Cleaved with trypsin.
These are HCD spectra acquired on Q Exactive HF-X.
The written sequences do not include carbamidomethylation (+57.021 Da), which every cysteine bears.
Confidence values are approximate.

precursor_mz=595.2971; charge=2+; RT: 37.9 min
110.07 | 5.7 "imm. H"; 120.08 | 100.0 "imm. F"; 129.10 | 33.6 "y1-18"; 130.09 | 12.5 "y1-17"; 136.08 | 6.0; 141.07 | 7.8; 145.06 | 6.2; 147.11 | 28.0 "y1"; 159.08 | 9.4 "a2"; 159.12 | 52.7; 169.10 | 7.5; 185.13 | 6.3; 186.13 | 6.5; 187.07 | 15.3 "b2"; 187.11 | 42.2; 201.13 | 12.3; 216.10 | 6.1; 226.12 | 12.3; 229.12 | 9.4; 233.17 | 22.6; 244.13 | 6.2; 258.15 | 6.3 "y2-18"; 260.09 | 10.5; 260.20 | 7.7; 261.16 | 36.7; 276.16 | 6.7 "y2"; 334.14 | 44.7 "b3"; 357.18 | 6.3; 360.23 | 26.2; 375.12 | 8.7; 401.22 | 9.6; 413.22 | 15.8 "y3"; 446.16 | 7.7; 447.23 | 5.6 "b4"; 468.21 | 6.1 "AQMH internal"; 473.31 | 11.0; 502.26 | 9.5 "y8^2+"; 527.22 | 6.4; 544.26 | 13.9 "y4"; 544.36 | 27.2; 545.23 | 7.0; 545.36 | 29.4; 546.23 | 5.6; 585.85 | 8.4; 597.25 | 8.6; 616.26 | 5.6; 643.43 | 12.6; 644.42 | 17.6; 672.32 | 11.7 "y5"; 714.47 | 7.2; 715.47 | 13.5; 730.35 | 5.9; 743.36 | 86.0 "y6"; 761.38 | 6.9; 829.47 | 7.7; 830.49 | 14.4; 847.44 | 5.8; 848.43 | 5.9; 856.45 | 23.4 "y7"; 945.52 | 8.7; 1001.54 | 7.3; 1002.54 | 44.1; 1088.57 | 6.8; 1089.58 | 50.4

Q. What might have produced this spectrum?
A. ADFIAQMHEK (firm, 99%)
Likely interfering peptide: VSGDDAVAIVNK (2+), giving b2 187.11, b3 244.13, y2 261.16, y3 360.23, y4 473.31, y5 544.36, y6 643.43, y10 1001.54, y11 1088.57